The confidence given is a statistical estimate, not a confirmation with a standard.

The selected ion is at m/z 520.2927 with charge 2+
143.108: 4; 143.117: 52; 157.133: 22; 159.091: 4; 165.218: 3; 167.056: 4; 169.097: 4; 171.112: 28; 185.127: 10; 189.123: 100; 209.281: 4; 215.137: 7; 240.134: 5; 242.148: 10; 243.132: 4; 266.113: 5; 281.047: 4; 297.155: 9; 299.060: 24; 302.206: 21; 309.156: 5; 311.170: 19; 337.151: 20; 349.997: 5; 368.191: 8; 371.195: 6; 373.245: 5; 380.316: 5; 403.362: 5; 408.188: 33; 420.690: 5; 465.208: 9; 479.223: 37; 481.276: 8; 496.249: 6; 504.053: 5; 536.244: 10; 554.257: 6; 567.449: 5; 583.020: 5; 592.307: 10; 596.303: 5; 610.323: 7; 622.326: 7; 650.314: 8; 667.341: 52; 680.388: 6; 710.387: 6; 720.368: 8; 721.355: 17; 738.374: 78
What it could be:
1. LEQGPAAAIGL (99%)
Modified residues: none | Elemental formula: C46H78N12O15 | Share of listed intensity explained: 58% | Residues whose order the peaks leave open: L1-E2, G4-A6, G10-L11
Peak labels: y2 at 189.123, y3 at 302.206, y4 at 373.245, b2 at 243.132, b3 at 371.195, b6 at 596.303, b7 at 667.341, b8 at 738.374, y2-H2O at 171.112, b7-NH3 at 650.314, b8-H2O at 720.368, b8-NH3 at 721.355, a2 at 215.137, int. AI-CO at 157.133, int. PA at 169.097, int. AI at 185.127, int. PAA at 240.134, int. AIG at 242.148, int. GPAA at 297.155, int. PAAA at 311.170, int. PAAAIG at 481.276

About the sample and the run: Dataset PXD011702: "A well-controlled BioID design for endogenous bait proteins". Sample: Homo sapiens. Experimental condition: strain: HCT116; material: cells; treatment: doxorubicin and biotin; dose: doxorubicin 1 µM; biotin 50 µM; time: 24 h; medium: McCoy's 5A with dialyzed FBS; extract: streptavidin enrichment of biotinylated proteins. Enzymatic digestion was performed using trypsin. Source instrument: Q Exactive. These are deconvoluted peaks, so an ion of higher charge, the precursor included, can appear at its 1+ m/z.